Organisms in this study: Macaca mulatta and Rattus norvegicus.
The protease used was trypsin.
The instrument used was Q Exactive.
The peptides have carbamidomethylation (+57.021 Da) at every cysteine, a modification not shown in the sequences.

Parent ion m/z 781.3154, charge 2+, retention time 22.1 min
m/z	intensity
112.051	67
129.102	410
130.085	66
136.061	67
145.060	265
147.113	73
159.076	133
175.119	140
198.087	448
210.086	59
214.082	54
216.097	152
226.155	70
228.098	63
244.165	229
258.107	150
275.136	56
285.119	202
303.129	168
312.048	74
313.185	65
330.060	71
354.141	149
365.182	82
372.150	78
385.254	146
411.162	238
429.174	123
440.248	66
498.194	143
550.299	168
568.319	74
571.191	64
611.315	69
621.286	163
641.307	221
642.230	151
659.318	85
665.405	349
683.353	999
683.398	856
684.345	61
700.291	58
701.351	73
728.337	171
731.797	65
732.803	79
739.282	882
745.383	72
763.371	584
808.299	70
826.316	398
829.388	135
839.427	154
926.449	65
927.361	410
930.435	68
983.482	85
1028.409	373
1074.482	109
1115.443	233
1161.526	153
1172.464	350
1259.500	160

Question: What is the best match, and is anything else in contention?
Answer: GSASSGSTTSPACS(+79.97)PK (99%)

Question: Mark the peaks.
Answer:
| m/z | ion |
|---|---|
| 739.282 | y6+ |
| 198.087 | b3-H2O+ |
| 927.361 | y8+ |
| 129.102 | y1-H2O+ |
| 826.316 | y7+ |
| 1028.409 | y9+ |
| 1172.464 | y11+ |
| 145.060 | b2+ |
| 411.162 | y3+ |
| 1115.443 | y10+ |
| 244.165 | y2+ |
| 641.307 | y6-H3PO4+ |
| 285.119 | b4-H2O+ |
| 728.337 | y7-H3PO4+ |
| 303.129 | b4+ |
| 1259.500 | y12+ |
| 1161.526 | y12-H3PO4+ |
| 216.097 | b3+ |
| 642.230 | y5+ |
| 829.388 | y8-H3PO4+ |
| 159.076 | internal-SA |
| 429.174 | b6-H2O+ |
| 1074.482 | y11-H3PO4+ |
| 372.150 | b5-H2O+ |
| 147.113 | y1+ |
| 808.299 | y7-H2O+ |
| 226.155 | y2-H2O+ |
| 930.435 | y9-H3PO4+ |
| 130.085 | y1-NH3+ |
| 313.185 | y3-H3PO4+ |
| 571.191 | y4+ |
| 275.136 | a4+ |

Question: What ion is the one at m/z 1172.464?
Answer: Ion y11+ is the peak at m/z 1172.464: the last 11 residues (GSTTSPACSPK), charge 1+.

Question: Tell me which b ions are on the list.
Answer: b2, b3 and b4.

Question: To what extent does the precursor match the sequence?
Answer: Theoretical m/z = 781.3136, thus error = +2.3 ppm.